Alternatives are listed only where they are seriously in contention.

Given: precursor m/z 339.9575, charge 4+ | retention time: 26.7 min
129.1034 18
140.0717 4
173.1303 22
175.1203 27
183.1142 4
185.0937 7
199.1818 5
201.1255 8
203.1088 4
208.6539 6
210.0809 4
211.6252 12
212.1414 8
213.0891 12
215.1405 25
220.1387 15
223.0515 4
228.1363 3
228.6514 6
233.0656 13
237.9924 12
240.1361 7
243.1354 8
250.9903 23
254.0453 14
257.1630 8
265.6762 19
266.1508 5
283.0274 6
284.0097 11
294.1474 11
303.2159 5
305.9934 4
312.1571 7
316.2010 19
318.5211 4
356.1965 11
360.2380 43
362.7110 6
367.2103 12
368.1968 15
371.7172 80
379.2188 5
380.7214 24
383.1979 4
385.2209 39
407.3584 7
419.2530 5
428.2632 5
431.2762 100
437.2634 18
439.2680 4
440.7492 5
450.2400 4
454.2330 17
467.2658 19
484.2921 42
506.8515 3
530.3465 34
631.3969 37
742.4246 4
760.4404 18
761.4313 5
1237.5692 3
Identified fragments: y(1) +R = 175.1203, y(2) +K = 303.2159, y(3) +G = 360.2380, y(4) +A = 431.2762, y(5) +V = 530.3465, y(5)²⁺ = 265.6762, y(6) +T = 631.3969, y(6)²⁺ = 316.2010, y(7) +E = 760.4404, y(7)²⁺ = 380.7214, y(8)²⁺ +L = 437.2634, b(2) +KQ = 257.1630, b(3) +Q = 385.2209, b(4) +V = 484.2921, y(7)-H2O = 742.4246, y(7)-H2O²⁺ = 371.7172, y(8)-H2O²⁺ = 428.2632, b(2)-NH3 = 240.1361, b(3)-H2O = 367.2103, b(3)-NH3 = 368.1968, b(4)-NH3 = 467.2658, int TV-CO = 173.1303, int TV-H2O = 183.1142, int TV = 201.1255, int LE-CO = 215.1405, int QV = 228.1363, int LE = 243.1354, int QQV = 356.1965
Peptide call: KQQVLETVAGKR
Match confidence: almost certain, 99%
Modified residues: none
Formula: C58H105N19O18
Calculated monoisotopic mass: 1355.7885 Da
Bond coverage: 10 of 11
Protein match: Vascular endothelial growth factor receptor 1 (FLT1, P17948)
Position in protein: 340-351
Precursor neutral mass: 1355.801 Da

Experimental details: The sample is from Homo sapiens. Cleavage enzyme: trypsin. Peptides were fragmented with HCD.